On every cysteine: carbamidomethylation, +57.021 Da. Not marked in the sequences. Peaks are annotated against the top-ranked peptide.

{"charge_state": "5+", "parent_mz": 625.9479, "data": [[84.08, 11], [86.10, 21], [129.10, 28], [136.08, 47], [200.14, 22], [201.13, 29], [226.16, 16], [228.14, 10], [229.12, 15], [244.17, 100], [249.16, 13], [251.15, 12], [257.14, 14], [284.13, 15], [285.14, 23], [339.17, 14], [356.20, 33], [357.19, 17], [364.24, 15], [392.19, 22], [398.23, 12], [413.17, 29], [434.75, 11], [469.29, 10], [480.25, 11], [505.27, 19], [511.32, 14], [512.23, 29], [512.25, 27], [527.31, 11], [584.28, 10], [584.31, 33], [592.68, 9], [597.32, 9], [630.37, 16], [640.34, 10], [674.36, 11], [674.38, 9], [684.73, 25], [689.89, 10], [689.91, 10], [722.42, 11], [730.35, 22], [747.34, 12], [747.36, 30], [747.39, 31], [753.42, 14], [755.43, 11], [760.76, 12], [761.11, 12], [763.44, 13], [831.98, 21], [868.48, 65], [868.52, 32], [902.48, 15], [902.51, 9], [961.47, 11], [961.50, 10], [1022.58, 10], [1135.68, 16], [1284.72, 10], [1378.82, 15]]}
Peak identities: imm. L/I 86.10 | y1-H2O 129.10 | imm. Y 136.08 | a2 200.14 | int. LD-CO 201.13 | y2-H2O 226.16 | b2 228.14 | int. LD 229.12 | y2 244.17 | int. IH 251.15 | int. PGE 284.13 | b3-NH3 339.17 | b3 356.20 | int. LIH 364.24 | int. LDY 392.19 | int. PGEE 413.17 | y8^2+ 434.75 | b4 469.29 | int. DLYL 505.27 | int. YLIH 527.31 | b5 584.31 | y16^3+ 592.68 | y17^3+ 630.37 | y18^3+ 684.73 | y13^2+ 689.89 | y19^3+ 722.42 | b6-NH3 730.35 | b6 747.36 | b19^3+ 753.42 | y20^3+ 760.76 | y14^2+ 763.44 | y15^2+ 831.98 | y8 868.48 | b8 961.47 | y13 1378.82
Likeliest peptide: NLQLDYVDLYLIHFPVSVKPGEEVIPK (confidence 0.99)
Mods: none | Share of listed intensity explained: 66% | Bond coverage: 15 of 26 | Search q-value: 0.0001 | Observed mass: 3124.703 Da | Residues whose order the peaks leave open: N1-L2, P15-K19, P20-I25, P26-K27

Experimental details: Sample source (organism): Homo sapiens. The proteins underwent trypsin digestion. Source instrument: TripleTOF 5600.